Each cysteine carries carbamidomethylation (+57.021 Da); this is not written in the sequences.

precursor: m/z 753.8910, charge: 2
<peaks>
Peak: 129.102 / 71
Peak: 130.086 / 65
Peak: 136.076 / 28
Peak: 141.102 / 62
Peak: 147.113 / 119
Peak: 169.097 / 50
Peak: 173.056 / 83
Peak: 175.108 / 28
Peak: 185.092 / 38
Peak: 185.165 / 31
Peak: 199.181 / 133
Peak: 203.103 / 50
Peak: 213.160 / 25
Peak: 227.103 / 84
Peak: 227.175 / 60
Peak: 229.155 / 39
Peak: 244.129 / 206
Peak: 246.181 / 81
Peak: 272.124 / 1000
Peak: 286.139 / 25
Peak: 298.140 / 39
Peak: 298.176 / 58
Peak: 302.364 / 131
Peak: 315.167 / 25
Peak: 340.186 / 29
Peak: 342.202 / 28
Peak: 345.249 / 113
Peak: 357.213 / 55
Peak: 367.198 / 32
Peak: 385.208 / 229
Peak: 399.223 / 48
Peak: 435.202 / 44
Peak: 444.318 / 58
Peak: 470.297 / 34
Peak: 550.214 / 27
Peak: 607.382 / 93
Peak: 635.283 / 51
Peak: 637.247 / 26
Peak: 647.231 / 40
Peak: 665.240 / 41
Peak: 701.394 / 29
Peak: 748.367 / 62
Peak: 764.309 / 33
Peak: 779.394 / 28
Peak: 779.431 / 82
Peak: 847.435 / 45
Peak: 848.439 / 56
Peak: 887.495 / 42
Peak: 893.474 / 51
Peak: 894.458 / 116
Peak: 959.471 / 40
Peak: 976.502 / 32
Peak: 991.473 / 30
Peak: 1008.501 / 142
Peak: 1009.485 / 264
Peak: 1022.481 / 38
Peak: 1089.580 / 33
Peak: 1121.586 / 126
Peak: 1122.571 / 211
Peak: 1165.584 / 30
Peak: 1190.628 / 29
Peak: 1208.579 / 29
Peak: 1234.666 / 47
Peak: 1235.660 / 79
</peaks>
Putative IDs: {"DGVILDN(+0.98)GDYVVVK": "fairly confident, 95%"}
Modifications: deamidation on N7
Bonds covered: 11 of 13
Matched peaks: 272.124 (b3+), 1009.485 (y9+), 385.208 (b4+), 1122.571 (y10+), 244.129 (a3+), 199.181 (int IL-CO), 147.113 (y1+), 894.458 (y8+), 345.249 (y3+), 607.382 (y5+), 173.056 (b2+), 779.431 (y7+), 246.181 (y2+), 1235.660 (y11+), 129.102 (y1-H2O+), 130.086 (y1-NH3+), 227.175 (int IL), 444.318 (y4+), 357.213 (a4+), 229.155 (y2-NH3+), 367.198 (b4-H2O+), 185.165 (int VI-CO), 991.473 (y9-H2O+), 136.076 (imm Y), 342.202 (int ILD), 213.160 (int VI)

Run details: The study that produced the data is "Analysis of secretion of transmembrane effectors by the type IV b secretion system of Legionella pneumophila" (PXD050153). Species: Legionella pneumophila. Peptides were produced with trypsin as the protease. Run on Q Exactive, fragmented with HCD.